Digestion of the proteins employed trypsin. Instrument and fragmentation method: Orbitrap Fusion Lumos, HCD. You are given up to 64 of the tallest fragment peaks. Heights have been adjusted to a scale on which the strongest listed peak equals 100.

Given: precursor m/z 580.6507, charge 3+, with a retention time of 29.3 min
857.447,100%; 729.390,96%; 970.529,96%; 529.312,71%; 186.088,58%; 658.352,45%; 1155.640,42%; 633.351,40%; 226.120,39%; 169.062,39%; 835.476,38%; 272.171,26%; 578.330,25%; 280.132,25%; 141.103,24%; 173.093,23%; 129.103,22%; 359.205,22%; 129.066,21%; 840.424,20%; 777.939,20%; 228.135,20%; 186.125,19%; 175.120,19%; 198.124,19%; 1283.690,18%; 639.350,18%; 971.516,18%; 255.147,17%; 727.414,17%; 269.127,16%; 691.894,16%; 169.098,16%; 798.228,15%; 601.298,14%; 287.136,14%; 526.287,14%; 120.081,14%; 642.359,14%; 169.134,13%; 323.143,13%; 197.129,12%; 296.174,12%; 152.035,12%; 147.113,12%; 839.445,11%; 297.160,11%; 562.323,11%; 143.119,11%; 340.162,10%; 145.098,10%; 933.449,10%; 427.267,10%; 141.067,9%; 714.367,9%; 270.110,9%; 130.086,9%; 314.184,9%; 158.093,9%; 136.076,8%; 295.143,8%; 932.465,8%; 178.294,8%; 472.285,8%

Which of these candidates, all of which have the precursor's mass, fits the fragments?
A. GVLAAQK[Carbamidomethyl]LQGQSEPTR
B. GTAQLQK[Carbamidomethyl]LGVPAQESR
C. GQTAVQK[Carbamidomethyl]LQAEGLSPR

Answer: C
b and y ions matched to peaks: 1 for A, 2 for B and 18 for C.

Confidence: high, 90%
Ion assignments:
- 857.447: y(8)
- 729.390: y(7)
- 970.529: y(9)
- 529.312: y(5)
- 186.088: b(2)
- 658.352: y(6)
- 1155.640: y(10)
- 633.351: y(11)-H2O^2+
- 169.062: b(2)-NH3
- 272.171: y(2)
- 578.330: y(10)^2+
- 173.093: int(TA)
- 359.205: y(3)
- 840.424: y(8)-NH3
- 777.939: y(14)^2+
- 228.135: y(4)-NH3^2+
- 175.120: y(1)
- 1283.690: y(11)
- 255.147: y(2)-NH3
- 727.414: y(13)^2+
- 269.127: b(3)-H2O
- 691.894: y(12)^2+
- 287.136: b(3)
- 642.359: y(11)^2+
- 839.445: y(8)-H2O
- 340.162: b(4)-H2O
- 145.098: int(TA-CO)
- 427.267: int(QK[Carbamidomethyl]L)
- 270.110: b(3)-NH3
- 314.184: int(QK[Carbamidomethyl])
- 158.093: a(2)
- 472.285: y(4)